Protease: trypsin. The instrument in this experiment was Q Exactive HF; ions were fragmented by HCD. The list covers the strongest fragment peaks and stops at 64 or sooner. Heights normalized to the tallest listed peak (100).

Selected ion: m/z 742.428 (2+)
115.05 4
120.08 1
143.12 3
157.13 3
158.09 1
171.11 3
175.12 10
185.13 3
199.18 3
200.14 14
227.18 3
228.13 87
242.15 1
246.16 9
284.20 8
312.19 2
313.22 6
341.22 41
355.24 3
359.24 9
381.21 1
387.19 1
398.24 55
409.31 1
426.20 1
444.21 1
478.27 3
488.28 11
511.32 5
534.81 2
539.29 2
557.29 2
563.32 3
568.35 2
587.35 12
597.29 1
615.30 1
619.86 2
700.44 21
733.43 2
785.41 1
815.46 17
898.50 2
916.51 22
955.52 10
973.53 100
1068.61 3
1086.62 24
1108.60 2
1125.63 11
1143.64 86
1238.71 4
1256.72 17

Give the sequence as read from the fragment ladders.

The precursor at m/z 742.428, charge 2+, has a neutral mass of 1482.841 Da.

y series, read from the C-terminus, beginning at water plus a proton (19.018):
y1 175.12: +156.10 = R
y2 246.16: +71.04 = A
y3 359.24: +113.08 = L/I
y4 488.28: +129.04 = E
y5 587.35: +99.07 = V
y6 700.44: +113.09 = L/I
y7 815.46: +115.02 = D
y8 916.51: +101.05 = T
y9 973.53: +57.02 = G
y10 1086.62: +113.09 = L/I
y11 1143.64: +57.02 = G
y12 1256.72: +113.08 = L/I
Mass difference, last y ion to MH+: 227.13 = a gap that fits A + R, or L/I + N, or Q + V (order open)

b series | from N-terminus | start H+ (1.007):
b? 115.05: +114.04 = perhaps N, or G + G
b? 228.13: +113.08 = L/I
b? 341.22: +113.09 = L/I
b? 398.24: +57.02 = G
b? 511.32: +113.08 = L/I
b? 568.35: +57.03 = G
b? 1238.71: +670.36 = unidentified residues
The whole peptide (MH+ - H2O) lies 227.13 above the last b ion, matching a gap that fits A + R, or L/I + N, or Q + V (order open)

Combined: [114.04]LLGLGTDLVELAR. These steps give only the mass of each gap. Each L may be isoleucine.

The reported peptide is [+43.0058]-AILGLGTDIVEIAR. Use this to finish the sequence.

The gap of 114.04 is [+43.0058]-A, calculated 114.043.
Total: 1482.841 Da calculated, 1482.841 Da from the precursor.

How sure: high, 90%
Labelled peaks:
175.12 y1 +R
246.16 y2 +A
359.24 y3 +I
488.28 y4 +E
587.35 y5 +V
700.44 y6 +I
815.46 y7 +D
916.51 y8 +T
973.53 y9 +G
1086.62 y10 +L
1143.64 y11 +G
1256.72 y12 +L
115.05 b1 +[+43.0058]-A
228.13 b2 +I
341.22 b3 +L
398.24 b4 +G
511.32 b5 +L
568.35 b6 +G
1238.71 b12
158.09 y1-NH3
898.50 y8-H2O
955.52 y9-H2O
478.27 y9-H2O(2+)
1068.61 y10-H2O
534.81 y10-H2O(2+)
563.32 y11-H2O(2+)
619.86 y12-H2O(2+)
200.14 a2
313.22 a3
733.43 precursor-H2O(2+)
143.12 int LG-CO
157.13 int IA-CO
171.11 int LG
185.13 int IA
199.18 int IL-CO
227.18 int IL
284.20 int ILG
387.19 int LGTD